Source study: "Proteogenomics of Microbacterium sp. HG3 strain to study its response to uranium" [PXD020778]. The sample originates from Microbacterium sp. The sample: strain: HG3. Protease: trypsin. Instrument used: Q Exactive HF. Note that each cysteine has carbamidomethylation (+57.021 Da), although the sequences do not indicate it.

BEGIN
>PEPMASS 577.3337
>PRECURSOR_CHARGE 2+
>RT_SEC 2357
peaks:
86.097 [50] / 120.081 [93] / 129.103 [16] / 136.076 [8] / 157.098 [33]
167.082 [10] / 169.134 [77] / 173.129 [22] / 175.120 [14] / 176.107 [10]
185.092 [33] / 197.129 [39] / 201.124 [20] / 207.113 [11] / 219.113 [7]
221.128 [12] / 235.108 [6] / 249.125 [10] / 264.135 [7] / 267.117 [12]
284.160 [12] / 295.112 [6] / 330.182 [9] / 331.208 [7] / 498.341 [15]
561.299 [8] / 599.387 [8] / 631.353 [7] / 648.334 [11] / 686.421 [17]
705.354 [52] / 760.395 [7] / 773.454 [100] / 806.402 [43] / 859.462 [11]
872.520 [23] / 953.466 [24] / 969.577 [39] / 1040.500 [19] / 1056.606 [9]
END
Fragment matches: 175.120 -> y1 +R; 498.341 -> y4 +PIL; 599.387 -> y5 +T; 686.421 -> y6 +S; 773.454 -> y7 +S; 872.520 -> y8 +V; 969.577 -> y9 +P; 1056.606 -> y10 +S; 185.092 -> b2 +PS; 167.082 -> b2-H2O; 264.135 -> b3-H2O; 157.098 -> a2; 284.160 -> internal SPV; 86.097 -> Imm-L/I
Proposed peptide: PSPVSSTPILR (0.99)
Elemental formula: C51H88N14O16; Backbone bonds with an ion: 8 of 10; Protein match: Uncharacterized protein (NMQ05_10755, A0ACD4B292); Order not fixed by the main ion series: P8-L10